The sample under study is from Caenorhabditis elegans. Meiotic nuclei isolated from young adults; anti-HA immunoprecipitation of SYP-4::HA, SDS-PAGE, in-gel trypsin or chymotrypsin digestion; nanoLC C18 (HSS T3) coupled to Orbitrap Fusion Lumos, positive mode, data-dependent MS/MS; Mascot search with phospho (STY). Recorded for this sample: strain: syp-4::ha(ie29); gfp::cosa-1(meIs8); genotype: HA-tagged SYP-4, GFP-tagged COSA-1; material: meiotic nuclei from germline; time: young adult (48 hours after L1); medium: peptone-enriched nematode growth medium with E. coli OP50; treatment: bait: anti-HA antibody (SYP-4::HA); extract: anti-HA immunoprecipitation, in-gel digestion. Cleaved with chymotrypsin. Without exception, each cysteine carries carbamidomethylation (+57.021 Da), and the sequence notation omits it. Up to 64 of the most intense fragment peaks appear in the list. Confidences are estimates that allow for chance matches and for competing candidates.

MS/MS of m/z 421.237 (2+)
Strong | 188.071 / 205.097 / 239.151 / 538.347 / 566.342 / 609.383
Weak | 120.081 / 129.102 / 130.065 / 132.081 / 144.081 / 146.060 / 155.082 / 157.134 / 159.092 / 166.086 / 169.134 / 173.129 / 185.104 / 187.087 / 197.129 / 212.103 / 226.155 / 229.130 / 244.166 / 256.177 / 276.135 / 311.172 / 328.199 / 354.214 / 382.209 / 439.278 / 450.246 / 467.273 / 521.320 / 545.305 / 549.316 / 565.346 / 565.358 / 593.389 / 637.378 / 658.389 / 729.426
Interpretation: VRPGGVAW - firm, 98%
Formula: C39H60N12O9 | Calculated monoisotopic mass: 840.4606 Da | Share of listed intensity explained: 65% | Cleavages seen: 4 of 7 | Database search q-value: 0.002 | Order not fixed by the main ion series: V1-R2, P3-G5
What each peak is:
205.097  y1
276.135  y2
256.177  b2
467.273  b5
566.342  b6
637.378  b7
187.087  y1-H2O
239.151  b2-NH3
450.246  b5-NH3
549.316  b6-NH3
439.278  a5
538.347  a6
609.383  a7
212.103  internal-PGG
311.172  internal-PGGV
382.209  internal-PGGVA
159.092  imm(W)